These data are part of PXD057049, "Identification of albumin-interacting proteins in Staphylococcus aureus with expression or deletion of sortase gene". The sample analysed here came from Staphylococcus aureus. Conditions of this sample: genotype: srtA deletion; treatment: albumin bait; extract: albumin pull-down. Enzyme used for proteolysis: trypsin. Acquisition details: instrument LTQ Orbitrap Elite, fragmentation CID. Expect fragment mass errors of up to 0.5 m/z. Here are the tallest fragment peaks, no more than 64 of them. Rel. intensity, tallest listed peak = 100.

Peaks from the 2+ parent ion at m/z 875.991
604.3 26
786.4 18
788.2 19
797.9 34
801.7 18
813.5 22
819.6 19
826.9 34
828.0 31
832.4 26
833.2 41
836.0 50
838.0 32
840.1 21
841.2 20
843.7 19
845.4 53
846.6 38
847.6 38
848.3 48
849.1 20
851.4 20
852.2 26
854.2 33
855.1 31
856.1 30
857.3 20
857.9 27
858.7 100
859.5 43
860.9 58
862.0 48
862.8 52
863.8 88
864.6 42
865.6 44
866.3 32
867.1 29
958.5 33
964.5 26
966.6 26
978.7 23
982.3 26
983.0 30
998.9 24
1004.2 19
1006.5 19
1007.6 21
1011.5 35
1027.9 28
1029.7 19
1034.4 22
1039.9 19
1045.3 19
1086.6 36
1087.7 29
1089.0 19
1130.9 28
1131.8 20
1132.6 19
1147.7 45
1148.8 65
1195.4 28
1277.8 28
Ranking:
  VNFLFGDIVKVTPSSK | low
  VNFLFGDLVKVTPSSK | very low
The sequence fits with Ile and with Leu.
Interpreted peaks under the best match: 845.4 [y8], 958.5 [y9], 1277.8 [y12], 604.3 [b5-NH3]